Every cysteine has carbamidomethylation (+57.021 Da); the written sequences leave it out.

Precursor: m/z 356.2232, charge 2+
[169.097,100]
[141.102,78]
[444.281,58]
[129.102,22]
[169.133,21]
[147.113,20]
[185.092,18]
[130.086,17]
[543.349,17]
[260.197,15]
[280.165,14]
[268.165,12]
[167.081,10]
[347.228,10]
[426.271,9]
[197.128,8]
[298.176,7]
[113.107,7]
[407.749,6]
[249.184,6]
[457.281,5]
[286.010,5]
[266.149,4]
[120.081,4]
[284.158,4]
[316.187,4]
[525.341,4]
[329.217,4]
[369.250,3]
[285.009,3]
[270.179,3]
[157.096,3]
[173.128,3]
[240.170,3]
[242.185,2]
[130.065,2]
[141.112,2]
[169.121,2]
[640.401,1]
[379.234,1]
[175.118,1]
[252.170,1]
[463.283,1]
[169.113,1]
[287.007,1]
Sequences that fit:
1. APVSPLK (prob. 0.80)
2. APVPSLK (prob. 0.20)
Two adjacent residues could be the other way round.
Precursor neutral mass: 710.432 Da
Fragment annotation for the leading candidate:
* 147.113 = y1
* 260.197 = y2
* 444.281 = y4
* 543.349 = y5
* 640.401 = y6
* 169.097 = b2
* 268.165 = b3
* 129.102 = y1-H2O
* 130.086 = y1-NH3
* 242.185 = y2-H2O
* 426.271 = y4-H2O
* 525.341 = y5-H2O
* 141.102 = a2
* 240.170 = a3
* 157.096 = internal SP-CO
* 167.081 = internal SP-H2O
* 169.133 = internal PV-CO
* 185.092 = internal SP
* 197.128 = internal PV
* 266.149 = internal PVS-H2O
* 280.165 = internal SPL-H2O
* 284.158 = internal PVS
* 298.176 = internal SPL

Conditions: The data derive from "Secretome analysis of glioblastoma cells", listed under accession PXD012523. The analysed material came from Homo sapiens. Protein cleavage by trypsin. Acquired on Q Exactive with HCD.